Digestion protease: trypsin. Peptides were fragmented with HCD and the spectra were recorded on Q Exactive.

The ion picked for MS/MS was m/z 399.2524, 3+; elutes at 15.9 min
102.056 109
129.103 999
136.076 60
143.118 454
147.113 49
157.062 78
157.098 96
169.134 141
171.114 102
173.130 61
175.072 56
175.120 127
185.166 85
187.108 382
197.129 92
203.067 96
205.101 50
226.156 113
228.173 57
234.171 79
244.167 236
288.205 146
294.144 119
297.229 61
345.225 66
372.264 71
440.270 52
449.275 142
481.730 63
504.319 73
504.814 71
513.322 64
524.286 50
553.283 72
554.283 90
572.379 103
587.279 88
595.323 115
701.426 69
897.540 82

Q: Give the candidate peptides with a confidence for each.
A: AVKPVETVKPK
Confidence: confident, 99%

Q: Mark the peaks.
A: Imm-E (102.056); y1-18 (129.103); a2 (143.118); y1 (147.113); b2 (171.114); y2-18 (226.156); y2 (244.167); y3 (372.264); y8-18^2 (440.270); y8^2 (449.275); y9-18^2 (504.319); y9-17^2 (504.814); y9^2 (513.322); y5 (572.379); y6 (701.426); y8 (897.540)

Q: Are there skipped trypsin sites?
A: None.

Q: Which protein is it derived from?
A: Srp40 C-terminal domain-containing protein (Mp_7g14560, A0AAF6BZL0), residues 442 to 452; number of other genes with the same peptide: 1.